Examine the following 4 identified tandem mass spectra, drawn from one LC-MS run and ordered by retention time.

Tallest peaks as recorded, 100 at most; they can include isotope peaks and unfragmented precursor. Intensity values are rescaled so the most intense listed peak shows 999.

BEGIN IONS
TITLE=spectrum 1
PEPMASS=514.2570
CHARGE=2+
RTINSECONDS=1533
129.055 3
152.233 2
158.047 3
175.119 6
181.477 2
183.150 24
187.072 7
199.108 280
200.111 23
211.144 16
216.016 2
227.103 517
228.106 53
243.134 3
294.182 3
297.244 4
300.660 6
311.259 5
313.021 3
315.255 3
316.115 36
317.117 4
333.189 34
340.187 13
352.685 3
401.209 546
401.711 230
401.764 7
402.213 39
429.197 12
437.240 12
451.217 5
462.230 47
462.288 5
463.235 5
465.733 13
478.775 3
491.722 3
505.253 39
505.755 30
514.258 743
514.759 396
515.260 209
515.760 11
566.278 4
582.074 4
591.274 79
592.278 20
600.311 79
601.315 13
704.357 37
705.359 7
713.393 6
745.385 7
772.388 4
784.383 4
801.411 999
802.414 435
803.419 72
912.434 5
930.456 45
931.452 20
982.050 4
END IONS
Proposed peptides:
1. PEPLEEGTR	0.99
Mods: none
Formula: C43H70N12O17
Calculated mass: 1026.4982 Da
Explained intensity: 97%
Residues the ladder does not order: G7-T8
Ions assigned: y1 (175.119), PL-CO internal (183.150), EG internal (187.072), a2 (199.108), a2 isotope (200.111), PL internal (211.144), b2 (227.103), b2 isotope (228.106), LE internal (243.134), EEG internal (316.115), EEG internal isotope (317.117), y3 (333.189), EPL internal (340.187), y6^2+ (352.685), y7^2+ (401.209), y7^2+ isotope (401.711), y7^2+ 2nd isotope (402.213), LEEG internal (429.197), b4 (437.240), y4 (462.230), y4 isotope (463.235), y8^2+ (465.733), precursor-H2O^2+ (505.253), precursor-H2O^2+ isotope (505.755), precursor^2+ (514.258), precursor^2+ isotope (514.759), precursor^2+ 2nd isotope (515.260), precursor^2+ 3rd isotope (515.760), b5 (566.278), y5 (591.274), y5 isotope (592.278), y6 (704.357), y6 isotope (705.359), y7-NH3 (784.383), y7 (801.411), y7 isotope (802.414), y7 2nd isotope (803.419), y8 (930.456), y8 isotope (931.452)

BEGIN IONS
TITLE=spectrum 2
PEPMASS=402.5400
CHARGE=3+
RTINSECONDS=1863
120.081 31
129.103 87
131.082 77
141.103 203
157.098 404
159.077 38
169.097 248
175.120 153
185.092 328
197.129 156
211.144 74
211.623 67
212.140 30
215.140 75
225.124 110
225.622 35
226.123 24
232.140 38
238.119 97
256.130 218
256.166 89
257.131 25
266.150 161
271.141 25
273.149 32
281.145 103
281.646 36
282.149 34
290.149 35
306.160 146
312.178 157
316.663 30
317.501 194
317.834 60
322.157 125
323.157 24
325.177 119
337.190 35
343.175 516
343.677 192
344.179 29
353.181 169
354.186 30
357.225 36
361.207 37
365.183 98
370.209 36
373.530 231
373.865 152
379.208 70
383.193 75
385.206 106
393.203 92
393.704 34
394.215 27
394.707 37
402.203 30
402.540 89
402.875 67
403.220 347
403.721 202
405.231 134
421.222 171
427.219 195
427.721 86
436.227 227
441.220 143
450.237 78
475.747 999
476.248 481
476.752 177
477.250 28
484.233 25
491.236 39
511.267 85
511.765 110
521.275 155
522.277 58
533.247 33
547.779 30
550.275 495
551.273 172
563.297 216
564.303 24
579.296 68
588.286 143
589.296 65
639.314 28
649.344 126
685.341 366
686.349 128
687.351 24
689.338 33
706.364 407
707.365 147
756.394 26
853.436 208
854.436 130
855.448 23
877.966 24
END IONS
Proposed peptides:
1. SPAPPAPFEHR	0.99
Mods: none
Formula: C55H80N16O15
Calculated mass: 1204.5989 Da
Explained intensity: 57%
Residues the ladder does not order: none
Ions assigned: imm F (120.081), PA-CO internal (141.103), a2 (157.098), PA internal (169.097), y1 (175.120), b2 (185.092), b3-H2O (238.119), b3 (256.130), b3 isotope (257.131), PAP internal (266.150), y2 (312.178), y8^3+ (317.501), y8^3+ isotope (317.834), APPA internal (337.190), y5^2+ (343.175), y5^2+ isotope (343.677), y5^2+ 2nd isotope (344.179), b4 (353.181), b4 isotope (354.186), y10^3+ (373.530), y10^3+ isotope (373.865), precursor^3+ (402.540), precursor^3+ isotope (402.875), y7^2+ (427.219), y7^2+ isotope (427.721), y3 (441.220), b5 (450.237), y8^2+ (475.747), y8^2+ isotope (476.248), y8^2+ 2nd isotope (476.752), y8^2+ 3rd isotope (477.250), y9^2+ (511.267), b6 (521.275), b6 isotope (522.277), y4 (588.286), PPAPFE internal (639.314), y5 (685.341), y5 isotope (686.349), y5 2nd isotope (687.351), y7 (853.436), y7 isotope (854.436)

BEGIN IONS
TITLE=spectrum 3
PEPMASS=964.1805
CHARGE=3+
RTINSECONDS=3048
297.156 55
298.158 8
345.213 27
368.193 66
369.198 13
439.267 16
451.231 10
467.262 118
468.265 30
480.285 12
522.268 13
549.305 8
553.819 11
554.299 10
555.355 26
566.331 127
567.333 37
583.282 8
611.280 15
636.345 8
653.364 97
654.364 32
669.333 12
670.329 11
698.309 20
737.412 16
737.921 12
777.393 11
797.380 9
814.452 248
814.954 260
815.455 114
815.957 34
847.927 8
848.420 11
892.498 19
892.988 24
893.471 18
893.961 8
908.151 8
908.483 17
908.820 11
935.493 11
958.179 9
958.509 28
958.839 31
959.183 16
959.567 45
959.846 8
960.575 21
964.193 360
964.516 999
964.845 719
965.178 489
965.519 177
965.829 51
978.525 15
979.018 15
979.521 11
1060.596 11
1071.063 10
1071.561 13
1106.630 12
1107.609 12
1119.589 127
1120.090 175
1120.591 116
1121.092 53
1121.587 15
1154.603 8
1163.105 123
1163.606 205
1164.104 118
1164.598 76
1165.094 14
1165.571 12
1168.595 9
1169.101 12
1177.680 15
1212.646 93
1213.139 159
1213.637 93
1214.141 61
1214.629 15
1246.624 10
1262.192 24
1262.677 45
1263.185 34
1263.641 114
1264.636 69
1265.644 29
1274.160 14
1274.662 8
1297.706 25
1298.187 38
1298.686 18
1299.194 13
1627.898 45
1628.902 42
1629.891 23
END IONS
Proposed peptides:
1. PAQAVVSPGQGDGVPGPAQAFPGHLPLPTK	0.99
Mods: none
Formula: C131H204N36O38
Calculated mass: 2889.5137 Da
Explained intensity: 51%
Residues the ladder does not order: P1-A2, G9-Q10, G11-D12, G13-V14, P15-G16, P17-Q19, P22-L25, P26-L27, P28-K30
Ions assigned: b3 (297.156), b3 isotope (298.158), y3 (345.213), b4 (368.193), b4 isotope (369.198), a5 (439.267), PGPAQ internal (451.231), b5 (467.262), b5 isotope (468.265), y9^2+ (480.285), PGPAQA internal (522.268), b6-NH3 (549.305), y10^2+ (553.819), y5 (555.355), b6 (566.331), b6 isotope (567.333), b7-NH3 (636.345), b7 (653.364), b7 isotope (654.364), y14^2+ (737.412), y16^2+ (814.452), y16^2+ isotope (814.954), y16^2+ 2nd isotope (815.455), y16^2+ 3rd isotope (815.957), y18^2+ (892.498), y28^3+ (908.151), y28^3+ isotope (908.483), y28^3+ 2nd isotope (908.820), b10 (935.493), precursor-H2O^3+ (958.179), precursor-NH3^3+ (958.509), precursor-NH3^3+ isotope (958.839), y9 (959.567), y9 isotope (960.575), y20^2+ (978.525), y22^2+ (1071.063), y22^2+ isotope (1071.561), y10 (1106.630), y23^2+ (1119.589), y23^2+ isotope (1120.090), y23^2+ 2nd isotope (1120.591), y23^2+ 3rd isotope (1121.092), y24-NH3^2+ (1154.603), y24^2+ (1163.105), y24^2+ isotope (1163.606), y24^2+ 2nd isotope (1164.104), y24^2+ 3rd isotope (1164.598), b25^2+ (1168.595), b25^2+ isotope (1169.101), y11 (1177.680), y25^2+ (1212.646), y25^2+ isotope (1213.139), y25^2+ 2nd isotope (1213.637), y25^2+ 3rd isotope (1214.141), b14-NH3 (1246.624), y26^2+ (1262.192), b14 (1263.641), b14 isotope (1264.636), b14 2nd isotope (1265.644), y27^2+ (1297.706), y16 (1627.898), y16 isotope (1628.902)

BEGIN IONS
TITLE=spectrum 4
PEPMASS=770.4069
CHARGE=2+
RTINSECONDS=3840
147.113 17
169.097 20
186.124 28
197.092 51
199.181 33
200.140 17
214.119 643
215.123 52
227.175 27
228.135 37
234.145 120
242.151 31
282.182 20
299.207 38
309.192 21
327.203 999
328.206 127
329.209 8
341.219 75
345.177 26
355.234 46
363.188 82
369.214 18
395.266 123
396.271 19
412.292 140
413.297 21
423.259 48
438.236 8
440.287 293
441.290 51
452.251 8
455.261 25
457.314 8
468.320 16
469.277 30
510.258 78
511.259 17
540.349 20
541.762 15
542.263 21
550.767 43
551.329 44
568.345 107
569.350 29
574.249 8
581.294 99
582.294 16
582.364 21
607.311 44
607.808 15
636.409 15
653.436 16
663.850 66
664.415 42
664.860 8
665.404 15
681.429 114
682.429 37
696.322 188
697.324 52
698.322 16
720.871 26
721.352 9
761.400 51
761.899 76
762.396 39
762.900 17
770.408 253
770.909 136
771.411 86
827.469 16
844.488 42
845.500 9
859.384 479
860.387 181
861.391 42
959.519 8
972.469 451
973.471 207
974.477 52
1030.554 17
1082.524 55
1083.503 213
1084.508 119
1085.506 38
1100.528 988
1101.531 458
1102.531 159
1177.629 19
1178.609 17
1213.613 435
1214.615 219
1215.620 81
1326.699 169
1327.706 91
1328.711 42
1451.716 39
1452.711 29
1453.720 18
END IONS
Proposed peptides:
1. VNLIQLYDAFESK	0.99
Mods: none
Formula: C71H110N16O22
Calculated mass: 1538.7981 Da
Explained intensity: 94%
Residues the ladder does not order: none
Ions assigned: y1 (147.113), a2 (186.124), b2-NH3 (197.092), LI-CO internal (199.181), NL-CO internal (200.140), b2 (214.119), b2 isotope (215.123), LI internal (227.175), NL internal (228.135), y2 (234.145), IQ internal (242.151), a3 (299.207), b3-H2O (309.192), b3 (327.203), b3 isotope (328.206), b3 2nd isotope (329.209), NLI internal (341.219), y3-H2O (345.177), LIQ internal (355.234), y3 (363.188), a4 (412.292), a4 isotope (413.297), b4-NH3 (423.259), b4 (440.287), b4 isotope (441.290), LIQL internal (468.320), NLIQ internal (469.277), y4 (510.258), y4 isotope (511.259), a5 (540.349), y9-H2O^2+ (541.762), y9^2+ (550.767), b5 (568.345), b5 isotope (569.350), y5 (581.294), y5 isotope (582.294), y10^2+ (607.311), y10^2+ isotope (607.808), a6 (653.436), y11^2+ (663.850), b6 (681.429), b6 isotope (682.429), y6 (696.322), y6 isotope (697.324), y6 2nd isotope (698.322), y12^2+ (720.871), precursor-H2O^2+ (761.400), precursor-NH3^2+ (761.899), precursor-NH3^2+ isotope (762.396), precursor-NH3^2+ 2nd isotope (762.900), precursor^2+ (770.408), precursor^2+ isotope (770.909), precursor^2+ 2nd isotope (771.411), b7-NH3 (827.469), b7 (844.488), y7 (859.384), y7 isotope (860.387), y7 2nd isotope (861.391), b8 (959.519), y8 (972.469), y8 isotope (973.471), y8 2nd isotope (974.477), b9 (1030.554), y9-H2O (1082.524), y9-NH3 (1083.503), y9-NH3 isotope (1084.508), y9-NH3 2nd isotope (1085.506), y9 (1100.528), y9 isotope (1101.531), y9 2nd isotope (1102.531), b10 (1177.629), y10 (1213.613), y10 isotope (1214.615), y10 2nd isotope (1215.620), y11 (1326.699), y11 isotope (1327.706), y11 2nd isotope (1328.711)

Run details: The sample was taken from Homo sapiens. These are HCD spectra.